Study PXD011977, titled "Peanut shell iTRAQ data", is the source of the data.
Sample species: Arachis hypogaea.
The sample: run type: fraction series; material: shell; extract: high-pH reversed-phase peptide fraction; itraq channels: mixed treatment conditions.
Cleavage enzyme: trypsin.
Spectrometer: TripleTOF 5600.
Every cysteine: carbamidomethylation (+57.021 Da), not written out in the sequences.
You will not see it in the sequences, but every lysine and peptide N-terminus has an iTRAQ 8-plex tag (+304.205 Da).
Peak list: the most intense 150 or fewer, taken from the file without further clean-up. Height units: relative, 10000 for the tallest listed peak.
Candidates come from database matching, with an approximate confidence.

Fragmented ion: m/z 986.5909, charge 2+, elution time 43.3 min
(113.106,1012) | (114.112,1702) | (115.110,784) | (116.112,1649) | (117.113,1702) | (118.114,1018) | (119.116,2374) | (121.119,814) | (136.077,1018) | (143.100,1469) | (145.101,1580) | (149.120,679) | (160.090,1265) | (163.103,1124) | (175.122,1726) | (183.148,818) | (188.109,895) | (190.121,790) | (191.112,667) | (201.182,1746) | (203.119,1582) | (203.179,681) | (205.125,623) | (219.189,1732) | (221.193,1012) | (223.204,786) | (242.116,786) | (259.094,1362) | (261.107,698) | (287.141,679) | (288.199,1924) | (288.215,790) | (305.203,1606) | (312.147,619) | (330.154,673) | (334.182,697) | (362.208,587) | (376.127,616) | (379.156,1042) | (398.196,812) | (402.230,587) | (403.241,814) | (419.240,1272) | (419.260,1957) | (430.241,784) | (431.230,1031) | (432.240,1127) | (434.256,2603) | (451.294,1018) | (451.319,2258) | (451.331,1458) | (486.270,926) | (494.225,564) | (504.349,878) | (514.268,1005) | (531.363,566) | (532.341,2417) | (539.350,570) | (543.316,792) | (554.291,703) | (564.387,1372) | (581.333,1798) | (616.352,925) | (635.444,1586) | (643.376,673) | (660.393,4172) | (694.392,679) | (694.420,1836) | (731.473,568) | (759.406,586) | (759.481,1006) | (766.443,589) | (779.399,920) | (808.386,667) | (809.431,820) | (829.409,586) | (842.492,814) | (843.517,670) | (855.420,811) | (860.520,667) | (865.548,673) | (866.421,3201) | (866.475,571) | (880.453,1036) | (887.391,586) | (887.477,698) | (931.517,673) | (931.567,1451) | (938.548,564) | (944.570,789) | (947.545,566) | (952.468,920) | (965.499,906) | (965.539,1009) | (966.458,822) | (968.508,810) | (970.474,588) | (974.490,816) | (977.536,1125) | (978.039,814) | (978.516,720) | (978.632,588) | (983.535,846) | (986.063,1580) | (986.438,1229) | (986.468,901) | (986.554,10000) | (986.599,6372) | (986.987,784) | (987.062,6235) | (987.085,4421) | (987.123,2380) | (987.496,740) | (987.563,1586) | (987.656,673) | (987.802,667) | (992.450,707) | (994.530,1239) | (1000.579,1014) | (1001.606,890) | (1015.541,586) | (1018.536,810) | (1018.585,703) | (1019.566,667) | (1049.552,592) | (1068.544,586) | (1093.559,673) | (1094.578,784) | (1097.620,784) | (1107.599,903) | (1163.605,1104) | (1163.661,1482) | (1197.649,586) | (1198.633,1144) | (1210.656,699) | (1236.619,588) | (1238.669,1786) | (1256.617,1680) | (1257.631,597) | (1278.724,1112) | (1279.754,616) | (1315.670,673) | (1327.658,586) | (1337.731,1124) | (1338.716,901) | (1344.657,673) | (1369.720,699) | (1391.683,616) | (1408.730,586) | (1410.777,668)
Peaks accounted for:
451.319,y1
635.444,y3
865.548,y5
978.632,y6
1278.724,y9
434.256,b1
581.333,b2
694.420,b3
994.530,b6
1107.599,b7
1238.669,b8
1337.731,b9
1408.730,b10
1210.656,a8
113.106,reporter ion
114.112,reporter ion
115.110,reporter ion
116.112,reporter ion
117.113,reporter ion
118.114,reporter ion
119.116,reporter ion
121.119,reporter ion
Leading candidate: EFIGENLMVAIK
Confidence in the match: very likely, 90%
Chemical formula: C76[13C]14H150N20[15N]2O24S
Calculated monoisotopic mass: 1971.1324 Da
Share of listed intensity explained: 17%
Bonds covered: 9 of 11
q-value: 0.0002
Protein match: GS catalytic domain-containing protein (Ahy_A02g005534, A0A445E722)
Location: 793-804
Organism: Arachis hypogaea
Order taken from the database: G4-N6